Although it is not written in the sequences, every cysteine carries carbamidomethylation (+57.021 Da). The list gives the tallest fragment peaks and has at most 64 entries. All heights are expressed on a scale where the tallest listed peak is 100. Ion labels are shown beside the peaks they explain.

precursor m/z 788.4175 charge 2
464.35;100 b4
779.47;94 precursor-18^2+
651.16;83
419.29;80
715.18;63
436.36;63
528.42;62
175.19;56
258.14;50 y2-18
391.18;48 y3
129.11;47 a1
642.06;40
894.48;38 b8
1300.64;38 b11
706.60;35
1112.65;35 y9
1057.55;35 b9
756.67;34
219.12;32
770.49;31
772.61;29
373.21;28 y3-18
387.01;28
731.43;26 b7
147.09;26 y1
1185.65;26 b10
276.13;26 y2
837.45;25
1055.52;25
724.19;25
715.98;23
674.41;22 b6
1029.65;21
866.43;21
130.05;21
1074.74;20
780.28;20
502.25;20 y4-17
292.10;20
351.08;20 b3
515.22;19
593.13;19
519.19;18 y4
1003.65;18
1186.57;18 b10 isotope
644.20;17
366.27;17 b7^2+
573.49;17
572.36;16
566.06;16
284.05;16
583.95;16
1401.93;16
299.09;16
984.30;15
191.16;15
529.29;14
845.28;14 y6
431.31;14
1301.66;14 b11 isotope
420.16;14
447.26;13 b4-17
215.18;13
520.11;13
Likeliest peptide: RGHIPLGYYKDEK (prob. 99%)
Error: -0.1 ppm | Bond coverage: 9 of 12 | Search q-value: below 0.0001 | Taxon: Mycolicibacterium smegmatis

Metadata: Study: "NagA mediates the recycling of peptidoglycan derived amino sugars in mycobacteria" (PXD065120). This sample is of Mycolicibacterium smegmatis origin. Cells grown in 7H9 to OD600 0.8, lysed by lysozyme, bead-beating and sonication; proteins run briefly on SDS-PAGE, in-gel trypsin digestion; nanoLC on Orbitrap Fusion, HCD, label-free. Experimental condition: material: whole cells; medium: Middlebrook 7H9; time: mid-exponential phase (OD600 0.8); genotype: nagA deletion mutant. Peptides were generated by digestion with trypsin. These spectra were measured on Orbitrap Fusion. Expect fragment mass errors of up to 0.5 m/z.